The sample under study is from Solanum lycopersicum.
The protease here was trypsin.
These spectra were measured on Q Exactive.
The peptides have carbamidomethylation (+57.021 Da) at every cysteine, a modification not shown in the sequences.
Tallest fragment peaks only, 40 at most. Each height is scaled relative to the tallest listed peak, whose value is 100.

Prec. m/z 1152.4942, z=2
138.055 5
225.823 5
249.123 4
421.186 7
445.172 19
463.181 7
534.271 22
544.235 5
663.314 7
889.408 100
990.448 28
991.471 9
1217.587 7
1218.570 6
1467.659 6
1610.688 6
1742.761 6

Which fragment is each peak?
a2 (249.123); y3 (421.186); b4-H2O (445.172); b4 (463.181); y4 (534.271); b5-H2O (544.235); y5 (663.314); y7 (889.408); y8 (990.448); y10 (1217.587); y12 (1467.659); y13-NH3 (1610.688); y14 (1742.761)

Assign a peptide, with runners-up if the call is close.
EFADVDCSYNLTPEELCNK
ID confidence: 0.99
Not ruled out: none

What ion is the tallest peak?
m/z 889.408, ion y7, the last 7 residues (PEELCNK), charge 1+.